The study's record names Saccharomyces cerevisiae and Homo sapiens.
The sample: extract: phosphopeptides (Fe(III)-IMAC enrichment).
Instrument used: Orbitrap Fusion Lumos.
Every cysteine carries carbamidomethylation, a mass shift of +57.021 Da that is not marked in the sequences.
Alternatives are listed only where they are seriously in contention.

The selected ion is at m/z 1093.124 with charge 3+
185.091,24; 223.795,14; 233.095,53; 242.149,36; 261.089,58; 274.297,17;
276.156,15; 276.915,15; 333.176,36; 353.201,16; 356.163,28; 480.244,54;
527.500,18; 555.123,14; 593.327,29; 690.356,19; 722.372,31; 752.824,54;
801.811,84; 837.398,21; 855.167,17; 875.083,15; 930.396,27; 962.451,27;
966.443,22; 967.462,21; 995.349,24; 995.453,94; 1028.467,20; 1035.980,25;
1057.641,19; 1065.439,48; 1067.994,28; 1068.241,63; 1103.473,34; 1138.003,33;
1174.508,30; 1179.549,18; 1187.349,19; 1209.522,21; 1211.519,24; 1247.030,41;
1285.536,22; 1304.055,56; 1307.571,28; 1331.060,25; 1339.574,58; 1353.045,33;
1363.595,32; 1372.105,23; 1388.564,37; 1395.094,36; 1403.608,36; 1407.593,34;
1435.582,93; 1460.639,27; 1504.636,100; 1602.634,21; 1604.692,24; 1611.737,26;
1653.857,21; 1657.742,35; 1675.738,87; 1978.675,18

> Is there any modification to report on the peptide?
Yes. To be listed: oxidation on M8 and phosphorylation on S17.

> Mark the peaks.
233.095 [a2+], 242.149 [internal LQ], 261.089 [b2+], 276.156 [y2+], 333.176 [y3+], 356.163 [b3-H2O+], 480.244 [y4+], 593.327 [y5+], 722.372 [y6+], 752.824 [y13-H3PO4++], 801.811 [y13++], 837.398 [y7+], 966.443 [y8+], 967.462 [y8+ iso1], 1138.003 [y20-H3PO4++], 1209.522 [y10+], 1211.519 [y21-H3PO4++], 1247.030 [y22-H3PO4++], 1304.055 [y23-H3PO4++], 1339.574 [y24-H3PO4++], 1353.045 [y23++], 1388.564 [y24++], 1403.608 [y25-H3PO4++], 1407.593 [y12-H3PO4+], 1504.636 [y13-H3PO4+], 1604.692 [b14+], 1611.737 [b15-CH4SO+], 1675.738 [b15+]

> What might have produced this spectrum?
EMLQANAM[Oxidation]GLRDEEAPS[Phospho]ENEEDELFGEK (prob. 0.99)

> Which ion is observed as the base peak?
m/z 1504.636 corresponds to y13-H3PO4+, i.e. the last 13 residues (PSENEEDELFGEK), charge 1+ after loss of phosphoric acid.

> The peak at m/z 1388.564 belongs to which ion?
That's y24++ at m/z 1388.564, in other words the last 24 residues (ANAMGLRDEEAPSENEEDELFGEK), charge 2+.